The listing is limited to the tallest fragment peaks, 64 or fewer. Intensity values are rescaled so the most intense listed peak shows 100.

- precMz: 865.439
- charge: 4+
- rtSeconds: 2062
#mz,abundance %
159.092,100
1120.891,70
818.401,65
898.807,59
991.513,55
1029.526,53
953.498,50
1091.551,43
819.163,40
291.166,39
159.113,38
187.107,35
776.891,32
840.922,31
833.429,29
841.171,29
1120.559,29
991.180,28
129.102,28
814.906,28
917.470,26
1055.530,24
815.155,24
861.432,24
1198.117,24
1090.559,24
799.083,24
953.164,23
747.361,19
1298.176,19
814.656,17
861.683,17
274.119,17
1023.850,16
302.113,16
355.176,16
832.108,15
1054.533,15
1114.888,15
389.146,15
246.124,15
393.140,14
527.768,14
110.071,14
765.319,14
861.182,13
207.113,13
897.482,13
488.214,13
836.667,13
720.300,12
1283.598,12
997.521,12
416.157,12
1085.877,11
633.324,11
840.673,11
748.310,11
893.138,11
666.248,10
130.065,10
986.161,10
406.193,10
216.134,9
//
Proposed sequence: VSWDNYVTVSKADAEKLGLVNDHVANGGLDGSK (confidence 99%)
Modified residues: none | Molecular formula: C150H236N42O52 | Order taken from the database: S10-K11, A12-D13, A14-E15, G18-V20, N21-D22, G27-L29, G31-K33
Fragment ions:
110.071,H immonium
129.102,y1-H2O
159.092,W immonium
159.113,a2
187.107,b2
216.134,y2-H2O
246.124,internal-SW-CO
274.119,internal-SW
291.166,y3
302.113,internal-WD
355.176,b3-H2O
389.146,internal-SWD
393.140,internal-DNY
406.193,y4
416.157,internal-WDN
488.214,b4
527.768,y11²⁺
633.324,y7
747.361,y8
765.319,b6
776.891,y16²⁺
799.083,y24³⁺
818.401,y9
832.108,y25³⁺
833.429,y17²⁺
840.673,y32⁴⁺
840.922,y32⁴⁺ iso1
841.171,y32⁴⁺ iso2
861.182,precursor-NH3⁴⁺
861.432,precursor-NH3⁴⁺ iso1
861.683,precursor-NH3⁴⁺ iso2
897.482,y18²⁺
898.807,y27³⁺
917.470,y10
953.164,y28³⁺
953.498,y19-NH3²⁺
991.180,y29³⁺
991.513,y29³⁺ iso1
997.521,y20²⁺
1029.526,y30³⁺
1054.533,y11
1090.559,y22²⁺
1091.551,y31³⁺
1120.559,y32³⁺
1120.891,y32³⁺ iso1
1198.117,y24²⁺
1283.598,y13
1298.176,y26²⁺

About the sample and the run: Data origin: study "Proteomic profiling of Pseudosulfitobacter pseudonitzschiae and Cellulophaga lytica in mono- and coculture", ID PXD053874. Species in the dataset: Cellulophaga lytica and Pseudosulfitobacter pseudonitzschiae. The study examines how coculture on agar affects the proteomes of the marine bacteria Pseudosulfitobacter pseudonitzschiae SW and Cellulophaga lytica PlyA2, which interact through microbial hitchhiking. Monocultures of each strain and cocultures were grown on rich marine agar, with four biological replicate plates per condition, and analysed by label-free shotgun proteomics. Cleavage enzyme: trypsin. Fragmentation: HCD; instrument: Orbitrap Exploris 480.